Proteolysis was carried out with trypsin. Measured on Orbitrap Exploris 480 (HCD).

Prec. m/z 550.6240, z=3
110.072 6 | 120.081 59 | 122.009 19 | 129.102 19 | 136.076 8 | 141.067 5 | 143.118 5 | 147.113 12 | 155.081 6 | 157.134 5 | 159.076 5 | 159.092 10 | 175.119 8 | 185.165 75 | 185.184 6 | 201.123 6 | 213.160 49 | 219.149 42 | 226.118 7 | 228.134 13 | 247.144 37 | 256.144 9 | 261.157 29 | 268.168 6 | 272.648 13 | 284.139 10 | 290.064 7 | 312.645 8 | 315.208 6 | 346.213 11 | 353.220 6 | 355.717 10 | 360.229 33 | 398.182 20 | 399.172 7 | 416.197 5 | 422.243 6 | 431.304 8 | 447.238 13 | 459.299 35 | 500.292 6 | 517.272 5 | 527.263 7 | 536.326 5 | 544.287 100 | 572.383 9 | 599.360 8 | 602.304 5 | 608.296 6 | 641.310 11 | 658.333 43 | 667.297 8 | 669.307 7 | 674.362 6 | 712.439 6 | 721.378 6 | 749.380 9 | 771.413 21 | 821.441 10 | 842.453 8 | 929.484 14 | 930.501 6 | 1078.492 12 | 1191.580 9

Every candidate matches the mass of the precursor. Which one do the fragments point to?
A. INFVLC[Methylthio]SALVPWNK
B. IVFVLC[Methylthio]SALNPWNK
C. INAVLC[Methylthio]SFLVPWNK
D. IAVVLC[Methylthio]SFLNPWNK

B, IVFVLC[Methylthio]SALNPWNK.

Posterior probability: 99%
Assigned peaks:
  147.113 y1
  261.157 y2
  447.238 y3
  544.287 y4
  272.648 y4++
  658.333 y5
  771.413 y6
  842.453 y7
  929.484 y8
  1078.492 y9
  1191.580 y10
  213.160 b2
  360.229 b3
  459.299 b4
  572.383 b5
  721.378 b6
  129.102 y1-H2O
  527.263 y4-NH3
  641.310 y5-NH3
  185.165 a2
  431.304 a4
  141.067 internal SA-H2O
  159.076 internal SA
  219.149 internal VF-CO
  228.134 internal LN
  247.144 internal VF
  256.144 internal PW-CO
  284.139 internal PW
  346.213 internal VFV
  398.182 internal NPW
  120.081 imm(F)
  159.092 imm(W)